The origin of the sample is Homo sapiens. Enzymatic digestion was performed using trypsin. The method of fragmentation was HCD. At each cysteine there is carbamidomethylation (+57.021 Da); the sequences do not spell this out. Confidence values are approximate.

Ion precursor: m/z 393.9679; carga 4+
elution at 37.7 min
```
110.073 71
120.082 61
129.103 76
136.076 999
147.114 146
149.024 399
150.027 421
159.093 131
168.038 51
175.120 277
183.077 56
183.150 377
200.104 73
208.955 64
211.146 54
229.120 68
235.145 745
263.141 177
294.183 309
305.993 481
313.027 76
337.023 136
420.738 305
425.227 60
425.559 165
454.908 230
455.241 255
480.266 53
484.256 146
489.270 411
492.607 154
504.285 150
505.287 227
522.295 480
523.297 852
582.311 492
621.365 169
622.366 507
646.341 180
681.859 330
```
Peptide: PIAQWHSLRPPDR (confidence 99%)
Elemental formula: C71H109N23O18
Theoretical neutral mass: 1571.8321 Da
Intensity explained: 33%
From protein: Synaptotagmin-5 (SYT5, O00445)
Position in protein: 367-379
Observed mass: 1571.842 Da
Peak assignments:
y1: 175.12
y4: 484.26
y7++: 420.74
y8++: 489.27
y9++: 582.31
y10++: 646.34
y11++: 681.86
y11+++: 454.91
y12+++: 492.61
b2: 211.15
y8-H2O++: 480.27
a2: 183.15
imm(H): 110.07
imm(W): 159.09
y11+++ M+1: 455.24